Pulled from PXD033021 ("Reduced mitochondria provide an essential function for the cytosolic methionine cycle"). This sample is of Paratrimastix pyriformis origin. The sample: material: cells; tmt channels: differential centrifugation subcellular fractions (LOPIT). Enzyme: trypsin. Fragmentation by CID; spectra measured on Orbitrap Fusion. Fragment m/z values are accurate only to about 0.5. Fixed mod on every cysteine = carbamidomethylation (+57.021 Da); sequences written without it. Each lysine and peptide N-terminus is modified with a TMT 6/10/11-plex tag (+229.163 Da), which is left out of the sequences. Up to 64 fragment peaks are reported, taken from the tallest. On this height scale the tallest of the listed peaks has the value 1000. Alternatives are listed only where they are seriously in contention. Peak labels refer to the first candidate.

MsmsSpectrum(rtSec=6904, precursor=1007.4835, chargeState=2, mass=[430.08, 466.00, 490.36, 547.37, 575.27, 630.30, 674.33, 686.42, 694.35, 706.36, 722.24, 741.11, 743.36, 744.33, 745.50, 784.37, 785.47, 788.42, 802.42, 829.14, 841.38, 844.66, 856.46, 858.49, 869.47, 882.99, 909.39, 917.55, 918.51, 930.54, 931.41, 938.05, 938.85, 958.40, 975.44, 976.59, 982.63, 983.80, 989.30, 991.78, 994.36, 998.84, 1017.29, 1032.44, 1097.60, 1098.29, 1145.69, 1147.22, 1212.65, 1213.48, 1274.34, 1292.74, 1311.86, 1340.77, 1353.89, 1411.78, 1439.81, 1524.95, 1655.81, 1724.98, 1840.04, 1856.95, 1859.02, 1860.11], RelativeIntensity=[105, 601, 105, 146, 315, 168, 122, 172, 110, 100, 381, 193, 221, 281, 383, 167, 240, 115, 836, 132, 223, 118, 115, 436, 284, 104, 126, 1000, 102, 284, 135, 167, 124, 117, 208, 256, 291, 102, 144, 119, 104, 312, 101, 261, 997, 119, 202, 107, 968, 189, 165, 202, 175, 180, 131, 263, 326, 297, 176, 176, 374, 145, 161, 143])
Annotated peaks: 917.55 = y_8, 1097.60 = b_7, 1212.65 = b_8, 802.42 = y_7, 1840.04 = b_14, 1439.81 = y_12, 575.27 = b_3, 998.84 = prec-H2O++, 1524.95 = b_11, 982.63 = b_6, 869.47 = b_5, 1411.78 = b_10, 1032.44 = y_9, 1292.74 = y_11, 1145.69 = y_10, 1213.48 = b_8 iso1, 1340.77 = b_9, 1724.98 = b_13, 1655.81 = y_14, 547.37 = a_3, 674.33 = y_6, 490.36 = y_4, 918.51 = y_8 iso1, 983.80 = b_6 iso1
Sequence: ESEFFIDDQAIAEDR
Probability correct: 99%
Molecular formula: C85[13C]4H133N20[15N]O32; Calculated mass: 2012.9530 Da; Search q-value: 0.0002; Protein match: WD40 repeat protein (PAPYR_4165, A0ABQ8UMS2); Location: 23-37; Precursor neutral mass: 2012.952 Da; Residues whose order the peaks leave open: S2-E3, A12-E13